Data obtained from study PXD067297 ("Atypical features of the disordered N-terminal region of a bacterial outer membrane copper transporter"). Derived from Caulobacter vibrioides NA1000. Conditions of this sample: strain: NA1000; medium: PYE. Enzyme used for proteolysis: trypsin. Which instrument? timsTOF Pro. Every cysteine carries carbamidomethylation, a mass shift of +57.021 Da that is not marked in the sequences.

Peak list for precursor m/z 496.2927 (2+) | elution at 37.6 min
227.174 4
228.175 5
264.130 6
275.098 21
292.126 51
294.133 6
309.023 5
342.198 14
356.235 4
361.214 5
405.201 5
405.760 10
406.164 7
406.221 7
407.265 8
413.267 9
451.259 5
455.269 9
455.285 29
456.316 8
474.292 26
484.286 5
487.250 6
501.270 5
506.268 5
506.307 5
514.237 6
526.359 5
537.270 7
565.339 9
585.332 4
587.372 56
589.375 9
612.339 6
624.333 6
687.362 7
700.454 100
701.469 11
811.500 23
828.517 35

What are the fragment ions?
[(361.214, "y3"), (474.292, "y4"), (587.372, "y5"), (700.454, "y6"), (828.517, "y7"), (292.126, "b2"), (811.500, "y7-NH3"), (405.760, "y7-H2O 2+"), (275.098, "b2-NH3"), (501.270, "b4-NH3"), (264.130, "a2"), (227.174, "IL internal"), (342.198, "LLD internal"), (455.285, "ILLD internal")]

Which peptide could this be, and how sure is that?
YQILLDVK (99%)

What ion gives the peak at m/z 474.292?
That's y4 at m/z 474.292, in other words the last 4 residues (LDVK), charge 1+.

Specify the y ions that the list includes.
y3, y4, y5, y6 and y7.